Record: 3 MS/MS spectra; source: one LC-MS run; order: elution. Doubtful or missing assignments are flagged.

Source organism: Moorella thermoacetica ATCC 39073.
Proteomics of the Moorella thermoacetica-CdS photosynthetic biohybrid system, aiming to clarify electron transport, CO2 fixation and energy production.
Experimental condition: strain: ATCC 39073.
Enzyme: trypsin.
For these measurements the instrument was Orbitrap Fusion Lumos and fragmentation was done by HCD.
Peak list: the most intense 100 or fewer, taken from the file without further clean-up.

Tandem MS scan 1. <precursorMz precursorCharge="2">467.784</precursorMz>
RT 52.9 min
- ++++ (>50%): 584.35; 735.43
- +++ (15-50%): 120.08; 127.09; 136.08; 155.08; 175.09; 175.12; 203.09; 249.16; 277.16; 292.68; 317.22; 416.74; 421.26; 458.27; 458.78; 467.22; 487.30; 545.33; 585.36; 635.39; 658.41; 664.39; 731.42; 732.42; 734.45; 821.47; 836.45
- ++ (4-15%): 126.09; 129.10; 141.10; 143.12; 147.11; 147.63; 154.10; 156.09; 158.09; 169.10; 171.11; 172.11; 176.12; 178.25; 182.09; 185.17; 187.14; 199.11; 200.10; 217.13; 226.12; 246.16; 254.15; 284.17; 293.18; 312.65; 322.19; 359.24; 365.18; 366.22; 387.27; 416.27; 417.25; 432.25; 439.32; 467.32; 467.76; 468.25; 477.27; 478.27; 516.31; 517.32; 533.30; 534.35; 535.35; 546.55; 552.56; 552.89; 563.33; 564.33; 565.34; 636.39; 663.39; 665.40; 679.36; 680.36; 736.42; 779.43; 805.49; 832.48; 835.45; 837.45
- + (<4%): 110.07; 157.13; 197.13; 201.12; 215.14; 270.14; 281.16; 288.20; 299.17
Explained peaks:
175.12  y1 +R
322.19  y2 +F
421.26  y3 +V
635.39  y5 +TL
805.49  y7 +AV
200.10  b2 +QA
299.17  b3 +V
158.09  y1-NH3
517.32  y4-NH3
182.09  b2-H2O
281.16  b3-H2O
172.11  a2
458.27  p-H2O++
120.08  imm. F
176.12  y1 13C
636.39  y5 13C
Possible identities: {"QAVTLVFR with an M+1 precursor": "90%"}

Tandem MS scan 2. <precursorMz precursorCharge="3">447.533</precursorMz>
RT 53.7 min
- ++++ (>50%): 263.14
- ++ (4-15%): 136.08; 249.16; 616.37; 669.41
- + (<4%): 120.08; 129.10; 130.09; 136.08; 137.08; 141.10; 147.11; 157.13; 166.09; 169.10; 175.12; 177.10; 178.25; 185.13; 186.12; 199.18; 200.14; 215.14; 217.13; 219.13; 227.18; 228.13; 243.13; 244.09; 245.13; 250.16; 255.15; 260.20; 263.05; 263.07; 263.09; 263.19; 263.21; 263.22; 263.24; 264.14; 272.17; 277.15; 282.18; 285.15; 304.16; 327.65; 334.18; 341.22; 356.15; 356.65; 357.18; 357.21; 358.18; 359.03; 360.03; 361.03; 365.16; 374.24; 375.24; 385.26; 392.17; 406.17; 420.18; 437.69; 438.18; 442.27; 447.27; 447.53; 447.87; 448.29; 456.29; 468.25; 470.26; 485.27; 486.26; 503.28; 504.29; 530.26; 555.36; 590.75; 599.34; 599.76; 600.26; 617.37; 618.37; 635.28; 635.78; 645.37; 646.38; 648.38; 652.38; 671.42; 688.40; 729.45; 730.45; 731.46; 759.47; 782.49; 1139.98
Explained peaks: no ion series assigned
Possible identities: unknown

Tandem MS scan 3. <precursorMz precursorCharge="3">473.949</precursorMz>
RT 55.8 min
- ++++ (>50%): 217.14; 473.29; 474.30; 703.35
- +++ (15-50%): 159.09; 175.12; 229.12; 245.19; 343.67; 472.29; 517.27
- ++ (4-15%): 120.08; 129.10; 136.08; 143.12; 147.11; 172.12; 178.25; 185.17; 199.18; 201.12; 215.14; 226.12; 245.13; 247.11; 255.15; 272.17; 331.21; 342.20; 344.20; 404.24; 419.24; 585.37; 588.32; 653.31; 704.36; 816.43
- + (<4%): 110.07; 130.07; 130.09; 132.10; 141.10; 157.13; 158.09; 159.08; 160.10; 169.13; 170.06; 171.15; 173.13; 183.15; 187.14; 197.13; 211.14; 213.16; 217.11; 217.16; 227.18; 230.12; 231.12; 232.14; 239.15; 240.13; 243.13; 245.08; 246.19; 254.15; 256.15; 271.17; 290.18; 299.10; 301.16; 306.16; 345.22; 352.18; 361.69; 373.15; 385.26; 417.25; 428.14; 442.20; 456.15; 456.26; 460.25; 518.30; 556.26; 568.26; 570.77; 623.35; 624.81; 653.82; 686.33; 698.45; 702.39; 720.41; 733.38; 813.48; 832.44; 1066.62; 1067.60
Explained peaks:
175.12  y1 +R
272.17  y2 +P
385.26  y3 +I
472.29  y4 +S
585.37  y5 +L
698.45  y6 +L
813.48  y7 +D
1066.62  y10 +PGV
226.12  b2 +PQ
361.69  b7++
518.30  b10++ +LLS
158.09  y1-NH3
255.15  y2-NH3
Possible identities: {"PQKPGVDLLSIPR": "45%", "PQKPGVDILSIPR": "45%"}
Mass alone cannot separate the I and L versions.